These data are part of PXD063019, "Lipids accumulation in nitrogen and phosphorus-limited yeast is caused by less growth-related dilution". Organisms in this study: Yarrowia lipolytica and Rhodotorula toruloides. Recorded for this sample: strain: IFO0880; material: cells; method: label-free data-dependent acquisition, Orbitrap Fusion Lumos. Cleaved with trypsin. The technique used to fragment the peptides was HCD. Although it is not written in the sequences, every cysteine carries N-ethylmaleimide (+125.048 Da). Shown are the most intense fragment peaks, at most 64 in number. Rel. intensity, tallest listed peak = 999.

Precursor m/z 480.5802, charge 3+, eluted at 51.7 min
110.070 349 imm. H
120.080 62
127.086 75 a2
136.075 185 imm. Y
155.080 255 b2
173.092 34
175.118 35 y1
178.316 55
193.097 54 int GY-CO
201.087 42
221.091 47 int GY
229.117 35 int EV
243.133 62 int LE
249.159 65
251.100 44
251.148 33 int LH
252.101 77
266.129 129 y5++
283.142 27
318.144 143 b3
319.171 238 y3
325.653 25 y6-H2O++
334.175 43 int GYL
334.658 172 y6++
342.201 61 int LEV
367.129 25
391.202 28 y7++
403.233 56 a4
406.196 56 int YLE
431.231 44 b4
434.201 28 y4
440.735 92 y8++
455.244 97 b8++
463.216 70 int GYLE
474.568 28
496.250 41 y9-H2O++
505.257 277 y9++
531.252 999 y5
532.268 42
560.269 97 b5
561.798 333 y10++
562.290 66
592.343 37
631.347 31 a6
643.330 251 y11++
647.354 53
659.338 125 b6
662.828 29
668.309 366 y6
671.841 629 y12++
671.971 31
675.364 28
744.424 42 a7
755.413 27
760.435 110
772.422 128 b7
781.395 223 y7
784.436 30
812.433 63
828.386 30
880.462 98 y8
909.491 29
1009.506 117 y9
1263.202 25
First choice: PGYLEVLHPDGSR
Match probability: 0.99
Other candidates: -
Modified residues: none
Error: -1.2 ppm
Share of listed intensity explained: 85%
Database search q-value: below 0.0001
Observed mass: 1438.719 Da
Order not shown by the fragments: G11-S12